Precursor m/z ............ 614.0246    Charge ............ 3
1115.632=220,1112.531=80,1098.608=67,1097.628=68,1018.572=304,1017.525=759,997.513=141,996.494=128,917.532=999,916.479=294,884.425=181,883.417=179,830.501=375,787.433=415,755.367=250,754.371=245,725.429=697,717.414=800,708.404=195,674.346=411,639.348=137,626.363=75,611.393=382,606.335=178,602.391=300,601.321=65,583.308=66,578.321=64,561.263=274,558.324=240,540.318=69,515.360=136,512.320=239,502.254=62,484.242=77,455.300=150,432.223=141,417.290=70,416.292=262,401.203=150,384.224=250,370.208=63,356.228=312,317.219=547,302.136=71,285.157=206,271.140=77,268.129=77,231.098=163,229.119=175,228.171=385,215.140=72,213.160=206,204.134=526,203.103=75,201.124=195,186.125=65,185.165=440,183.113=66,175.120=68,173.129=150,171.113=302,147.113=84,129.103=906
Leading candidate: VKQVGVNPTSIDSVVIGK
Probability correct: 99%
Mods: none
Formula: C81H142N22O26
Calculated monoisotopic mass: 1839.0466 Da
Precursor mass error: +2.9 ppm
Explained intensity: 70%
Bond coverage: 16 of 17
Protein: Aprataxin (APTX, Q7Z2E3)
Position in protein: 72-89
Organism: Homo sapiens
Measured neutral mass: 1839.052 Da
Order not shown by the fragments: V1-K2
What each peak is: y(1)-H2O = 129.103 | y(1) = 147.113 | internal-IG = 171.113 | internal-SI-CO = 173.129 | internal-SI-H2O = 183.113 | internal-VI-CO = 185.165 | y(2)-H2O = 186.125 | internal-SI = 201.124 | y(2) = 204.134 | internal-VI = 213.160 | b(2) = 228.171 | internal-ID = 229.119 | internal-GVN = 271.140 | internal-QVG = 285.157 | internal-DSV = 302.136 | y(3) = 317.219 | b(3) = 356.228 | internal-VGVN = 370.208 | internal-QVGV = 384.224 | internal-DSVV = 401.203 | y(4) = 416.292 | b(4) = 455.300 | b(5) = 512.320 | y(5) = 515.360 | y(11)^2 = 558.324 | y(6) = 602.391 | y(12)-H2O^2 = 606.335 | b(6) = 611.393 | b(7)-NH3 = 708.404 | y(7) = 717.414 | b(7) = 725.429 | y(8) = 830.501 | y(9) = 917.532 | y(10) = 1018.572 | y(11)-H2O = 1097.628 | y(11)-NH3 = 1098.608 | y(11) = 1115.632

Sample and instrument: Species sampled: Homo sapiens. Conditions of this sample: treatment: SP1 motif DNA; method: label-free; reduction/alkylation: TCEP and MMTS. The digesting enzyme was trypsin. Method used for fragmentation: HCD.